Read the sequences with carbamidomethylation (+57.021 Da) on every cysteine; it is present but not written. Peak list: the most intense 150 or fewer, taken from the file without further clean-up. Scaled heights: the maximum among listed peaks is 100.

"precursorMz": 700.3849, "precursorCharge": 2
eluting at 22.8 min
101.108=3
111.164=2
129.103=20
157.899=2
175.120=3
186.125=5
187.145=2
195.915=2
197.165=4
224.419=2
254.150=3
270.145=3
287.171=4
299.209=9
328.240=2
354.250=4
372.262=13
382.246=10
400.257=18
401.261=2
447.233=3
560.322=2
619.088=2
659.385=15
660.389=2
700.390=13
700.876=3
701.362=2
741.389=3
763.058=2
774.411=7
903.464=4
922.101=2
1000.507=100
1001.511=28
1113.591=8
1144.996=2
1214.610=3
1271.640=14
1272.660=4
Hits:
#1 KGTLPEDVISQGR (confidence 0.99)
Molecular formula: C59H102N18O21 | Precursor mass error: +6.1 ppm | Explained intensity: 74% | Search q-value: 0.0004 | Source protein: Uncharacterized protein (SMACR_03263, A0A8S9A4U6) | Position in protein: 157-169 | Species: Sordaria macrospora | Observed mass: 1398.755 Da | Residues whose order the peaks leave open: S10-G12
Annotated peaks: a1 (101.108); y1 (175.120); b2 (186.125); b3-NH3 (270.145); b3 (287.171); a4 (372.262); b4-H2O (382.246); b4 (400.257); b4 isotope (401.261); y4 (447.233); y5 (560.322); y6 (659.385); y6 isotope (660.389); b7 (741.389); y7 (774.411); y8 (903.464); y9 (1000.507); y9 isotope (1001.511); y10 (1113.591); y12 (1271.640)

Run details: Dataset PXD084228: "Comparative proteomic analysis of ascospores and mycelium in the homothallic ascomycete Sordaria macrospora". organism=Sordaria macrospora. Protease for the digest: trypsin. Note that the data were acquired on Q Exactive HF with HCD fragmentation.